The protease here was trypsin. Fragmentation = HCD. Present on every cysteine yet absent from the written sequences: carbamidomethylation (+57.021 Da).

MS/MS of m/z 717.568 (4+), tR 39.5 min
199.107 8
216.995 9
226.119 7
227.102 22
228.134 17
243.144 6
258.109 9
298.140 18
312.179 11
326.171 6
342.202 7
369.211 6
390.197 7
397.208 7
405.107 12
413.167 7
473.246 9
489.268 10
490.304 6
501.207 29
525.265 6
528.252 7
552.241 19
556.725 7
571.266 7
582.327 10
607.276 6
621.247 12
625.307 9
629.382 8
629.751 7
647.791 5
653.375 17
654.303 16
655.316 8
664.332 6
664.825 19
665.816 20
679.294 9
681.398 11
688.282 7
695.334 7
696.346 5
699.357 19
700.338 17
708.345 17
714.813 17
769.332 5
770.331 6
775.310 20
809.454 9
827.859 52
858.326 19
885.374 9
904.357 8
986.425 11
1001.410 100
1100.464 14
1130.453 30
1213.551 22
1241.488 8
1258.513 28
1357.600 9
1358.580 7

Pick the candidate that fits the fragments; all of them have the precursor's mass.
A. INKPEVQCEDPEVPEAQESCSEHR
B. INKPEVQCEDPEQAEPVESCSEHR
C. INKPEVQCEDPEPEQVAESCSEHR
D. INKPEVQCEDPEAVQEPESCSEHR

INKPEVQCEDPEAVQEPESCSEHR, choice D. Ion matches (b and y): 15 for A, 16 for B, 15 for C and 20 for D.

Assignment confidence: 0.99
Annotated peaks:
- 312.179: y2
- 528.252: y4
- 688.282: y5
- 775.310: y6
- 904.357: y7
- 1001.410: y8
- 501.207: y8^2
- 1130.453: y9
- 1258.513: y10
- 679.294: y11^2
- 714.813: y12^2
- 827.859: y14^2
- 552.241: y14^3
- 885.374: y15^2
- 228.134: b2
- 582.327: b5
- 681.398: b6
- 809.454: b7
- 1213.551: b10
- 607.276: b10^2
- 556.725: y9-H2O^2
- 1241.488: y10-NH3
- 621.247: y10-NH3^2
- 770.331: y13-H2O^2
- 199.107: internal-PE-CO
- 227.102: internal-PE
- 243.144: internal-NK
- 258.109: internal-QE
- 298.140: internal-PEA
- 326.171: internal-PEV
- 397.208: internal-PEAV
- 405.107: internal-CED
- 413.167: internal-DPEA
- 525.265: internal-PEAVQ